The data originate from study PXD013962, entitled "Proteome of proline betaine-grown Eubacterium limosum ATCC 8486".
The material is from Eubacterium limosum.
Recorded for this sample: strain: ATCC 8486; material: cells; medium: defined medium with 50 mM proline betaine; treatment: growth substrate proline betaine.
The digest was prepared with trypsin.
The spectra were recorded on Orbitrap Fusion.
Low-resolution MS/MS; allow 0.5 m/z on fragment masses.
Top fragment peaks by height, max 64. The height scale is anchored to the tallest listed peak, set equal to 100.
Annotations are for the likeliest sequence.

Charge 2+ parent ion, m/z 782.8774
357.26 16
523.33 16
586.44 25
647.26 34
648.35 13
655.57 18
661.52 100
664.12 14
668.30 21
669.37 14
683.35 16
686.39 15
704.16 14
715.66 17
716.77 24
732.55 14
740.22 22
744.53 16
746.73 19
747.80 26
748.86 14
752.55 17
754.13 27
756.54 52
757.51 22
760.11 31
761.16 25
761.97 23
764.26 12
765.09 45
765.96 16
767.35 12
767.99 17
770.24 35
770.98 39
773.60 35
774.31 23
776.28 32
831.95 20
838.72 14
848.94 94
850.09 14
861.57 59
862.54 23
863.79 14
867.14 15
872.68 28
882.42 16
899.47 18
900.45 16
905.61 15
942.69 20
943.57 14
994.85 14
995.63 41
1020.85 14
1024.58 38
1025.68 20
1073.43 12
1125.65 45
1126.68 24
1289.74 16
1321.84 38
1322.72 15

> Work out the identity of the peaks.
y11++ (661.52), y7 (861.57), y9 (1125.65), y8 (1024.58), y11 (1321.84), precursor-H2O++ (773.60), y5 (647.26), y9 M+1 (1126.68), y7 M+1 (862.54), y8 M+1 (1025.68), b5-H2O (523.33), y11 M+1 (1322.72), b6-H2O (686.39), y5 M+1 (648.35)

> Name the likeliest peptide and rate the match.
ENPVTYTLDEVER (almost certain)

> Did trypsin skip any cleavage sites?
No missed sites.

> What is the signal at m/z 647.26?
m/z 647.26 is labelled y5, which refers to the last 5 residues (DEVER), charge 1+.

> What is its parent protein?
CopG family transcriptional regulator (B2M23_11840, A0AAC9QV74), residues 56 to 68.